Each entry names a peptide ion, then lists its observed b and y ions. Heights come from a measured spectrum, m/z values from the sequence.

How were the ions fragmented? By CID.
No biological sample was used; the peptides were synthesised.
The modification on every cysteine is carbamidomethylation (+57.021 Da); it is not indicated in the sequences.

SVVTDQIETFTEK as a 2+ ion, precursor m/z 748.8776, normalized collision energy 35
276.16=30 (y2)
286.18=90 (b3)
377.20=190 (y3)
387.22=60 (b4)
502.25=50 (b5)
524.27=180 (y4)
555.77=10 (y9^2+)
606.29=80 (y10^2+)
625.32=350 (y5)
630.31=70 (b6)
655.83=1000 (y11^2+)
705.36=30 (y12^2+)
754.36=140 (y6)
867.45=280 (y7)
872.44=140 (b8)
973.48=80 (b9)
995.50=190 (y8)
1110.53=320 (y9)
1120.55=100 (b10)
1211.58=530 (y10)
1221.60=40 (b11)
1310.65=180 (y11)
1350.64=30 (b12)

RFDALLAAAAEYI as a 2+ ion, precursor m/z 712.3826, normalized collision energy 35
295.17=100 (y2)
424.21=30 (y3)
429.75=20 (b8^2+)
465.26=60 (b9^2+)
495.24=60 (y4)
500.78=100 (b10^2+)
565.30=400 (b11^2+)
566.28=110 (y5)
603.32=50 (b5)
637.32=100 (y6)
646.84=1000 (b12^2+)
716.41=40 (b6)
787.45=130 (b7)
821.44=30 (y8)
858.48=180 (b8)
929.52=170 (b9)
1000.56=100 (b10)
1129.60=290 (b11)
1292.66=20 (b12)

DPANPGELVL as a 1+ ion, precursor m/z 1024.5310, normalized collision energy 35
398.17=20 (b4)
627.37=360 (y6)
681.28=120 (b7)
741.41=70 (y7)
794.37=420 (b8)
893.44=1000 (b9)
909.50=20 (y9)

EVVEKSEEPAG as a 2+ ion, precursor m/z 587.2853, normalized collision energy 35
229.12=206 (b2)
244.13=1000 (y3)
328.19=79 (b3)
373.17=190 (y4)
457.23=127 (b4)
473.23=397 (y9^2+)
502.21=32 (y5)
514.25=143 (b9^2+)
522.76=63 (y10^2+)
549.77=508 (b10^2+)
672.36=32 (b6)
717.34=381 (y7)
801.40=175 (b7)
846.38=476 (y8)
930.44=730 (b8)
945.45=587 (y9)

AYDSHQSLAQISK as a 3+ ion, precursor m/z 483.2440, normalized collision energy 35
235.11=130 (b2)
347.23=10 (y3)
350.13=30 (b3)
395.16=20 (b7^2+)
437.75=50 (y8^2+)
451.70=90 (b8^2+)
475.29=30 (y4)
506.28=30 (y9^2+)
546.32=120 (y5)
549.80=140 (y10^2+)
551.25=20 (b10^2+)
607.31=1000 (y11^2+)
607.79=860 (b11^2+)
651.31=20 (b12^2+)
659.41=30 (y6)
688.84=180 (y12^2+)
746.44=10 (y7)

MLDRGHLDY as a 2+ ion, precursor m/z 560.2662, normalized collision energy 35
182.08=170 (y1)
245.13=20 (b2)
297.11=70 (y2)
355.67=100 (b6^2+)
360.16=20 (b3)
380.69=10 (y6^2+)
410.19=30 (y3)
412.22=240 (b7^2+)
438.20=50 (y7^2+)
469.73=1000 (b8^2+)
494.75=50 (y8^2+)
516.26=60 (b4)
547.25=40 (y4)
573.28=10 (b5)
604.27=20 (y5)
710.34=200 (b6)
760.37=50 (y6)
823.42=140 (b7)
875.40=60 (y7)
938.45=180 (b8)
988.48=20 (y8)

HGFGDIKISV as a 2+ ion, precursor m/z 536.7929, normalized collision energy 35
195.09=116 (b2)
205.12=87 (y2)
257.61=14 (b5^2+)
314.15=43 (b6^2+)
318.20=72 (y3)
337.71=29 (y6^2+)
342.16=101 (b3)
378.20=72 (b7^2+)
399.18=29 (b4)
434.74=1000 (b8^2+)
439.75=43 (y8^2+)
446.30=116 (y4)
468.26=29 (y9^2+)
478.25=812 (b9^2+)
514.20=710 (b5)
559.38=319 (y5)
627.29=377 (b6)
674.41=72 (y6)
731.43=217 (y7)
755.38=464 (b7)
868.47=87 (b8)
878.50=232 (y8)
935.52=174 (y9)
955.50=58 (b9)

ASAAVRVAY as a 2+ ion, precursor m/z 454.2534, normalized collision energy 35
159.08=80 (b2)
182.08=530 (y1)
230.11=80 (b3)
253.12=150 (y2)
254.65=20 (y4^2+)
301.15=210 (b4)
328.20=40 (b7^2+)
352.19=70 (y3)
363.72=430 (b8^2+)
375.22=160 (y7^2+)
400.22=170 (b5)
418.73=60 (y8^2+)
508.29=390 (y4)
556.32=150 (b6)
607.36=540 (y5)
655.39=230 (b7)
678.39=330 (y6)
726.43=1000 (b8)
749.43=360 (y7)
836.46=20 (y8)

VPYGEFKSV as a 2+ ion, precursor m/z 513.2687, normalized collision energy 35
197.13=50 (b2)
205.12=50 (y2)
333.21=10 (y3)
360.19=30 (b3)
411.21=10 (b7^2+)
415.21=120 (y7^2+)
454.73=90 (b8^2+)
463.73=1000 (y8^2+)
480.28=50 (y4)
546.26=40 (b5)
609.32=20 (y5)
666.35=120 (y6)
693.32=30 (b6)
821.42=190 (b7)
829.41=210 (y7)
908.45=10 (b8)
926.46=60 (y8)

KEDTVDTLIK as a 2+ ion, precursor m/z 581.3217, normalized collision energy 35
258.14=77 (b2)
260.20=128 (y2)
373.28=256 (y3)
395.24=51 (y7^2+)
451.73=77 (b8^2+)
452.75=77 (y8^2+)
474.33=820 (y4)
508.27=231 (b9^2+)
517.27=410 (y9^2+)
573.29=461 (b5)
589.36=179 (y5)
688.31=846 (b6)
789.36=769 (b7)
902.45=333 (b8)
904.50=820 (y8)
1015.53=539 (b9)
1033.54=1000 (y9)

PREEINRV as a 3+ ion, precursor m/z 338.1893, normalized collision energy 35
118.09=10 (y1)
192.11=40 (b3^2+)
194.62=30 (y3^2+)
251.16=130 (y4^2+)
254.16=130 (b2)
256.63=370 (b4^2+)
274.19=70 (y2)
313.17=140 (b5^2+)
370.19=20 (b6^2+)
383.20=30 (b3)
388.23=1000 (y3)
448.24=110 (b7^2+)
458.25=230 (y7^2+)
501.31=180 (y4)
512.25=450 (b4)
625.33=20 (b5)
630.36=10 (y5)

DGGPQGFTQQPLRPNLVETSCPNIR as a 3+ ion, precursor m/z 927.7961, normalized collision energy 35
455.19=20 (b5)
499.30=70 (y4)
512.21=20 (b6)
659.33=120 (y5)
691.84=110 (b13^2+)
700.35=100 (y12^2+)
740.37=10 (b14^2+)
746.36=70 (y6)
760.33=30 (b8)
778.40=300 (y13^2+)
797.39=20 (b15^2+)
834.95=40 (y14^2+)
847.41=110 (y7)
853.93=70 (b16^2+)
883.47=1000 (y15^2+)
888.38=60 (b9)
903.47=110 (b17^2+)
947.50=190 (y16^2+)
967.99=40 (b18^2+)
976.45=160 (y8)
1011.53=150 (y17^2+)
1016.44=190 (b10)
1018.51=60 (b19^2+)
1062.03=490 (b20^2+)
1075.52=70 (y9)
1113.50=40 (b11)
1135.59=190 (y19^2+)
1142.04=60 (b21^2+)
1164.10=420 (y20^2+)
1188.60=20 (y10)
1226.58=80 (b12)
1228.13=60 (y21^2+)
1276.66=10 (y22^2+)
1304.13=20 (b24^2+)
1305.17=20 (y23^2+)
1382.68=70 (b13)
1399.70=200 (y12)